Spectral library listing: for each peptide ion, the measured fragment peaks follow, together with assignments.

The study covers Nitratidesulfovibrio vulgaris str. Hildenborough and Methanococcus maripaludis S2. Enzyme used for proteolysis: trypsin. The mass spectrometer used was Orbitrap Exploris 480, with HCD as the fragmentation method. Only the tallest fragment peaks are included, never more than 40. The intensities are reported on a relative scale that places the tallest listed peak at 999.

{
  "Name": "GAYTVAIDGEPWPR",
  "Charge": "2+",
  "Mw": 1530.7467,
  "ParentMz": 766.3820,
  "mzs": [115.618, 129.103, 136.076, 173.129, 175.120, 201.125, 209.104, 237.124, 247.108, 255.146, 265.120, 272.173, 280.140, 292.131, 311.173, 346.177, 375.168, 382.212, 393.178, 429.214, 446.239, 447.226, 464.247, 474.236, 492.245, 535.291, 545.273, 555.306, 563.286, 684.346, 741.370, 756.848, 757.349, 856.399, 969.483, 1040.521, 1139.590, 1240.638, 1251.621, 1322.661],
  "intensities": [34, 29, 290, 37, 44, 29, 101, 37, 81, 39, 57, 106, 62, 95, 82, 47, 260, 61, 151, 37, 51, 36, 29, 160, 37, 29, 107, 330, 60, 46, 404, 31, 38, 476, 439, 999, 249, 125, 103, 47],
  "label": ["", "", "imm(Y)", "TV-CO internal", "y1", "TV internal", "", "YT-CO internal", "YT-H2O internal", "y2-NH3", "YT internal", "y2", "", "b3", "", "", "b4-H2O", "", "b4", "", "", "", "", "b5-H2O", "b5", "a6", "b6-H2O", "y4", "b6", "y5", "y6", "", "", "y7", "y8", "y9", "y10", "y11", "", ""]
}
Confidence: almost certain

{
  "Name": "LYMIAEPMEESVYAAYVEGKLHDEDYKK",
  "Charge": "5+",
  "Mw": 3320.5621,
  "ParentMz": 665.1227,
  "mzs": [102.055, 104.053, 129.103, 136.076, 147.113, 159.113, 201.107, 207.113, 217.137, 235.109, 249.160, 277.155, 358.144, 408.196, 438.272, 479.233, 487.186, 521.282, 592.320, 608.276, 616.816, 643.653, 651.314, 655.278, 673.291, 681.340, 721.361, 730.875, 812.407, 847.926, 867.750, 883.445, 934.428, 964.976, 1014.521, 1015.006, 1058.031, 1123.047, 1187.069, 1187.570],
  "intensities": [334, 196, 191, 999, 112, 145, 129, 128, 170, 146, 442, 415, 154, 295, 175, 111, 170, 130, 135, 205, 159, 201, 146, 114, 103, 260, 389, 454, 487, 532, 320, 595, 127, 689, 104, 133, 223, 143, 109, 219],
  "label": ["imm(E)", "imm(M)", "y1-H2O", "imm(Y)", "y1", "", "", "YA-CO internal", "", "YA internal", "a2", "b2", "EPM internal", "b3", "y3", "YMIA internal", "EPME internal", "b4", "b5", "", "y10^2+", "y16^3+", "", "", "PMEESV internal", "y11^2+", "b6", "y12^2+", "y13^2+", "y14^2+", "y22^3+", "y15^2+", "y7", "y16^2+", "", "", "y18^2+", "", "y20^2+", "y20^2+ isotope"]
}
Confidence: almost certain

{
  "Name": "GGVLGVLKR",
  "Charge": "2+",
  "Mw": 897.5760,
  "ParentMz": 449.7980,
  "mzs": [110.072, 129.103, 136.076, 166.062, 169.098, 175.120, 185.166, 186.124, 213.161, 214.120, 251.151, 258.188, 270.183, 271.141, 286.699, 299.209, 303.215, 327.205, 343.241, 356.229, 384.226, 392.775, 393.226, 416.299, 421.286, 432.257, 440.791, 483.298, 492.240, 511.319, 515.369, 525.315, 547.283, 555.363, 560.855, 572.390, 577.349, 648.387, 668.448, 685.475],
  "intensities": [23, 60, 19, 16, 20, 115, 26, 47, 13, 350, 34, 13, 21, 18, 78, 41, 37, 32, 315, 22, 31, 55, 31, 129, 33, 23, 15, 18, 16, 20, 103, 41, 18, 28, 24, 999, 22, 80, 13, 513],
  "label": ["", "", "", "", "", "y1", "VL-CO internal", "a3", "VL internal", "b3", "", "y4^2+", "GVL internal", "", "y5^2+", "a4", "y2", "b4", "y6^2+", "a5", "b5", "y7^2+", "", "y3", "y8^2+", "", "prec-H2O^2+", "b6", "", "", "y4", "", "", "y5-NH3", "", "y5", "", "", "y6-NH3", "y6"]
}
Confidence: almost certain

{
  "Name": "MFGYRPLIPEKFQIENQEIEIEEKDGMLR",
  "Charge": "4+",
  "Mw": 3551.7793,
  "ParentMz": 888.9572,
  "mzs": [102.055, 120.081, 129.102, 175.119, 251.122, 355.199, 476.267, 545.783, 591.293, 610.305, 666.850, 719.389, 731.384, 740.397, 741.381, 743.418, 761.359, 804.430, 848.433, 852.424, 859.104, 859.432, 865.440, 884.712, 884.960, 916.942, 950.531, 973.482, 977.476, 978.522, 1029.012, 1037.517, 1090.554, 1092.567, 1111.061, 1204.620, 1219.599, 1232.122, 1288.642, 1332.702],
  "intensities": [105, 75, 330, 100, 152, 190, 235, 150, 206, 76, 80, 152, 109, 139, 111, 96, 115, 105, 208, 113, 108, 190, 121, 179, 292, 254, 115, 269, 319, 999, 104, 138, 186, 119, 359, 164, 233, 146, 118, 153],
  "label": ["imm(E)", "imm(F)", "", "y1", "a2", "PEK internal", "y4", "y9^2+", "y5", "y10^2+", "", "y6", "b12-H2O^2+", "b12^2+", "", "", "", "b13^2+", "y7", "y14^2+", "y21^3+", "y21^3+ isotope", "b7", "", "", "y15^2+", "a8", "y16^2+", "y8", "b8", "y17-NH3^2+", "y17^2+", "y9", "", "b18^2+", "b10", "y10", "b20^2+", "", "b11"]
}
Confidence: almost certain